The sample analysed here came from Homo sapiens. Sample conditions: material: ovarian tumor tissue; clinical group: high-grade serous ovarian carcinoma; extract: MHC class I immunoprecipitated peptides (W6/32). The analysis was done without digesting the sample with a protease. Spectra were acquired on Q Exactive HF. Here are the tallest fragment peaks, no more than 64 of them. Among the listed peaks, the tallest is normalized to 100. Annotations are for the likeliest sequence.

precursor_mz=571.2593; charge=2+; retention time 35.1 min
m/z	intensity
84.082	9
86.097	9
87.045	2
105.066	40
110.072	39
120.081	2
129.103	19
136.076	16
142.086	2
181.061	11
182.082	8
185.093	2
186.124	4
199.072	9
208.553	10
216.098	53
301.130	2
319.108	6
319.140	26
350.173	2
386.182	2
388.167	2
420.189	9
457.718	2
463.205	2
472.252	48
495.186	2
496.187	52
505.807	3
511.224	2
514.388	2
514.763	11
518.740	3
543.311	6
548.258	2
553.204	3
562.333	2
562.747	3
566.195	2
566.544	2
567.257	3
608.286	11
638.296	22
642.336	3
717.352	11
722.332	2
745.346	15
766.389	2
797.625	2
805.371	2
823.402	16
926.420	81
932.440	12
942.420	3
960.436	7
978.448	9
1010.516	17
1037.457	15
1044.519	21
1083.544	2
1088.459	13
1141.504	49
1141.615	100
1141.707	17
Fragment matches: [(84.082, "K-NH3 immonium"), (110.072, "H immonium"), (120.081, "F immonium"), (136.076, "Y immonium"), (182.082, "y1"), (199.072, "b2-NH3"), (216.098, "b2"), (301.130, "y2-H2O"), (319.108, "b3"), (319.140, "y2"), (386.182, "internal FTH"), (420.189, "y3"), (518.740, "y9-H2O++"), (562.747, "parent-NH3++"), (567.257, "y4"), (638.296, "y5"), (722.332, "b7"), (766.389, "y6"), (805.371, "b8-H2O"), (926.420, "y8"), (932.440, "a9"), (942.420, "b9-H2O"), (960.436, "b9"), (1037.457, "y9-NH3"), (1141.504, "parent")]
Putative peptide: SQCGKAFTHY, high, 99%
Mods: none
Molecular formula: C50H72N14O15S
Calculated mass: 1140.5022 Da
Precursor error: +1.6 ppm
Explained intensity: 44%
Protein: Zinc finger protein 460 (ZNF460, Q14592)
Protein positions: 367-376
Protein's organism: Homo sapiens
Observed mass: 1140.504 Da